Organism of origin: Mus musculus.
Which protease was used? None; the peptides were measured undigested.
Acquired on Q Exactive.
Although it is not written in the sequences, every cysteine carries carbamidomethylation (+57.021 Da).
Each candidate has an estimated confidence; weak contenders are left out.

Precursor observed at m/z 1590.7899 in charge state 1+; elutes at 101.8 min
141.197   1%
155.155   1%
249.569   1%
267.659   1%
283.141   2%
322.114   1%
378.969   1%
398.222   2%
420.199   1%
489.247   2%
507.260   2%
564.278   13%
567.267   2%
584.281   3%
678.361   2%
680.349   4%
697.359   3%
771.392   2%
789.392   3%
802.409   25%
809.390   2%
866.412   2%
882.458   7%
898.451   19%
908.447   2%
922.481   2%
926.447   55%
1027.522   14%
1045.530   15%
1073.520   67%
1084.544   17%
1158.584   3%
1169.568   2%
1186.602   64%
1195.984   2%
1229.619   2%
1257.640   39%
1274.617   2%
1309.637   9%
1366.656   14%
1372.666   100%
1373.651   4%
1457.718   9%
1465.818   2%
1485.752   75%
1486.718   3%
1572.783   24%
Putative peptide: [-17.0265]-QLGPQGPQHFIADLS
ID confidence: 99%
Alternatives: none
Modified residues: cyclisation to pyroglutamate on the N-terminus; Molecular formula: C72H107N19O22; Cleavages seen: 9 of 14; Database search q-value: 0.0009; Protein match: Gastrin (Gast, P48757); Position in protein: 59-73; Organism: Mus musculus; Observed mass: 1589.783 Da
Annotated peaks:
283.141 int GPQ
398.222 int HFI
420.199 int GPQH
507.260 b5
564.278 b6
789.392 b8
802.409 y7
898.451 a9
908.447 b9-H2O
926.447 b9
1027.522 y9
1045.530 a10
1073.520 b10
1084.544 y10
1169.568 b11-NH3
1186.602 b11
1257.640 b12
1372.666 b13
1485.752 b14
1572.783 precursor-H2O